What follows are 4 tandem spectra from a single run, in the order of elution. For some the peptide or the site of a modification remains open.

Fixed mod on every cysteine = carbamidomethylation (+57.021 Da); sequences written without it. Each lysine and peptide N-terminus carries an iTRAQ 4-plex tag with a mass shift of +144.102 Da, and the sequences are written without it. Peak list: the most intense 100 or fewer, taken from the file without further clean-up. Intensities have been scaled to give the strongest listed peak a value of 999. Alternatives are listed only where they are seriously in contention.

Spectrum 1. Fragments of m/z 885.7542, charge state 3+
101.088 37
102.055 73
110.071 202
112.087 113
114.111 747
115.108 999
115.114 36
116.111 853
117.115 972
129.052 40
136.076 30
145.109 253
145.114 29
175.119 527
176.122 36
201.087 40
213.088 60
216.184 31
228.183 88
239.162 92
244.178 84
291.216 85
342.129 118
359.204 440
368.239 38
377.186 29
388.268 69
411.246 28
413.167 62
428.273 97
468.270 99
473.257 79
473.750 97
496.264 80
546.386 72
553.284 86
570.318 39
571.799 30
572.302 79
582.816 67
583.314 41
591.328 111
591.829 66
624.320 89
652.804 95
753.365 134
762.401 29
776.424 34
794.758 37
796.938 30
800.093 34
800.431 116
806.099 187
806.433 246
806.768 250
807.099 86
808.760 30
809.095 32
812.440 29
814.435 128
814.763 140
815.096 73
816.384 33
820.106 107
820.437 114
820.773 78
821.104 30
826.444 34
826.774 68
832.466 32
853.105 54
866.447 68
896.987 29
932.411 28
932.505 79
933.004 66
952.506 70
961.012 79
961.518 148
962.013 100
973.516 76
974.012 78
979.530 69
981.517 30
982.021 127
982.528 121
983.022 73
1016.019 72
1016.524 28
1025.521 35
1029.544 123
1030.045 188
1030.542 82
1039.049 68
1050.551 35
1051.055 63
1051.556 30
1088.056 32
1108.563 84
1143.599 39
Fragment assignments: none
Best candidate: no peptide assigned

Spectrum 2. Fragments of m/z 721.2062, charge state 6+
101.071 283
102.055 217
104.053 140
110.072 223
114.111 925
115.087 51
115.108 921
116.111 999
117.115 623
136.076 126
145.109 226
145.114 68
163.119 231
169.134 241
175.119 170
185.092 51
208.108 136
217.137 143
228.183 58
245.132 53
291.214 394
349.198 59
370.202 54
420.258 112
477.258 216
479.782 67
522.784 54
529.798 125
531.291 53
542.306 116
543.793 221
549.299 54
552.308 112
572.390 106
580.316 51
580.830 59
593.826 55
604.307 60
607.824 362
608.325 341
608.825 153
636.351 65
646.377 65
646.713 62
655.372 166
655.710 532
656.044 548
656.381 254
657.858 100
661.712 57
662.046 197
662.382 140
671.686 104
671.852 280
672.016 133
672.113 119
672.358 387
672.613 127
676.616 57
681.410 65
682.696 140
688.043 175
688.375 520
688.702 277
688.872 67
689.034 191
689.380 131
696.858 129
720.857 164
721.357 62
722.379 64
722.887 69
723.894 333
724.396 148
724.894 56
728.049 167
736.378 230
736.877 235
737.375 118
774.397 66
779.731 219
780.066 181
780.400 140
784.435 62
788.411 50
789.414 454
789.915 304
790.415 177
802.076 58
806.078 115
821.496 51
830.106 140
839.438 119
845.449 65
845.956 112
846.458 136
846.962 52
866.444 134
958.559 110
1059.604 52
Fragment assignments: none
Best candidate: not identified

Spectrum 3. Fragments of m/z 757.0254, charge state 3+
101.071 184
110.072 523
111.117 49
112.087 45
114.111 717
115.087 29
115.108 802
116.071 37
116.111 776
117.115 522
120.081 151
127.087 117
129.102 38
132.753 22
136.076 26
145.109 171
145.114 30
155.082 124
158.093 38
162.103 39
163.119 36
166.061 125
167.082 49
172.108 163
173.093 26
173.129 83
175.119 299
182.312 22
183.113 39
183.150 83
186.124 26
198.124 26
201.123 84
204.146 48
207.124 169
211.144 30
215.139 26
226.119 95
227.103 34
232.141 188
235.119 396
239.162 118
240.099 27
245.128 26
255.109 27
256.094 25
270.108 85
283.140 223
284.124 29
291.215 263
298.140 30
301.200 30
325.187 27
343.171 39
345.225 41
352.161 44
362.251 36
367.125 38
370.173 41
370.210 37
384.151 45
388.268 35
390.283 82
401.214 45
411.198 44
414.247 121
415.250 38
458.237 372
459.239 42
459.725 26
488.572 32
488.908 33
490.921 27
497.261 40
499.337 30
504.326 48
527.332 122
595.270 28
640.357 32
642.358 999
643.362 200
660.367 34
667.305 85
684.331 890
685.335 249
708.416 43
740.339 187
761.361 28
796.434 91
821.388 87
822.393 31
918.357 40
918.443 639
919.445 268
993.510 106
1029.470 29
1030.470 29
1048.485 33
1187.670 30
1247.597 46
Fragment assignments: none
Best candidate: none found

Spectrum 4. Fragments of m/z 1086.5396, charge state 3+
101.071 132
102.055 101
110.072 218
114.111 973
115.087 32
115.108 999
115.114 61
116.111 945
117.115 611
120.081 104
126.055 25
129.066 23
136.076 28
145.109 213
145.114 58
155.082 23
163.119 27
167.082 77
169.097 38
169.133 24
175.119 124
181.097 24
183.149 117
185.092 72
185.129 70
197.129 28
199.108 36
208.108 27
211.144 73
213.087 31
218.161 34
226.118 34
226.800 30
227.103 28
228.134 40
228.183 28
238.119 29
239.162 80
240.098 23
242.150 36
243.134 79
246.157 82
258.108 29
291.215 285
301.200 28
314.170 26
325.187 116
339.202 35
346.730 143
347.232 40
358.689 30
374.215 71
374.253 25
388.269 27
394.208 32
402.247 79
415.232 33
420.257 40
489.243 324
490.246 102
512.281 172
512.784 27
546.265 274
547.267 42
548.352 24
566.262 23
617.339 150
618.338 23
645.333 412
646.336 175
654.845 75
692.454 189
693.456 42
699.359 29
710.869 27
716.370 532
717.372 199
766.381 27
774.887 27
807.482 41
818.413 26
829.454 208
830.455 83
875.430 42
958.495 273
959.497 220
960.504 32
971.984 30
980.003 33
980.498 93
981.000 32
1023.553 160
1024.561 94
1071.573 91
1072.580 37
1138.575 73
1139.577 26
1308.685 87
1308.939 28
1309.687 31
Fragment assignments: none
Best candidate: no reliable match

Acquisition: Sample organism: Mus musculus. Sample details: material: primary astrocytes; extract: singly phosphorylated peptides; fraction: 2. The digesting enzyme was trypsin. MS instrument: Q Exactive.